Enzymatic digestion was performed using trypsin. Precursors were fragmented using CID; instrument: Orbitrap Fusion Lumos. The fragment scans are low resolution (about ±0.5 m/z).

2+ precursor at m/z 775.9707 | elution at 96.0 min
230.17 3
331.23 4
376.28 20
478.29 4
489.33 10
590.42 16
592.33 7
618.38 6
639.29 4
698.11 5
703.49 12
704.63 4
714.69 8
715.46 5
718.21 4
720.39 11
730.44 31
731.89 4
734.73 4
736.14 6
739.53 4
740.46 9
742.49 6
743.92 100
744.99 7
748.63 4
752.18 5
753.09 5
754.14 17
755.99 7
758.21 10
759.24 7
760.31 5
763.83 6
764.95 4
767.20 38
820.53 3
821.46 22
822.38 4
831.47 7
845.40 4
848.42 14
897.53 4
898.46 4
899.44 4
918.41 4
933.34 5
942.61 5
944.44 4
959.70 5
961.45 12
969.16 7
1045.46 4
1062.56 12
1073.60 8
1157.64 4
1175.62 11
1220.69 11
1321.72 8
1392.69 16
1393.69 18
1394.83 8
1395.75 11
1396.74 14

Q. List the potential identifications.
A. [+229.1629]-TFNQQLTLK[+229.1629]
Est. probability: 0.99
Lower-ranked matches: none found

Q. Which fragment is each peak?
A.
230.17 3 ?
331.23 4 b1
376.28 20 y1
478.29 4 b2
489.33 10 y2
590.42 16 y3
592.33 7 b3
618.38 6 ?
639.29 4 ?
698.11 5 ?
703.49 12 y4
704.63 4 y4 isotope
714.69 8 ?
715.46 5 ?
718.21 4 ?
720.39 11 b4
730.44 31 ?
731.89 4 ?
734.73 4 ?
736.14 6 ?
739.53 4 ?
740.46 9 ?
742.49 6 ?
743.92 100 ?
744.99 7 ?
748.63 4 ?
752.18 5 ?
753.09 5 ?
754.14 17 ?
755.99 7 ?
758.21 10 ?
759.24 7 ?
760.31 5 ?
763.83 6 ?
764.95 4 ?
767.20 38 precursor-H2O^2+
820.53 3 a5
821.46 22 ?
822.38 4 ?
831.47 7 ?
845.40 4 ?
848.42 14 b5
897.53 4 ?
898.46 4 ?
899.44 4 ?
918.41 4 ?
933.34 5 ?
942.61 5 y6-NH3
944.44 4 b6-NH3
959.70 5 y6
961.45 12 b6
969.16 7 ?
1045.46 4 b7-NH3
1062.56 12 b7
1073.60 8 y7
1157.64 4 b8-H2O
1175.62 11 b8
1220.69 11 y8
1321.72 8 ?
1392.69 16 ?
1393.69 18 ?
1394.83 8 ?
1395.75 11 ?
1396.74 14 ?

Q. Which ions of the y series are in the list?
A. y1, y2, y3, y4, y6, y7 and y8.

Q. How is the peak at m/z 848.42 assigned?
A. The peak at m/z 848.42 is b5: the first 5 residues (TFNQQ), charge 1+.

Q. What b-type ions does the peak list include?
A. b1, b2, b3, b4, b5, b6, b7 and b8.

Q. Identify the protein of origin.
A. Zinc finger protein 761 (ZNF761, Q86XN6), residues 558 to 566.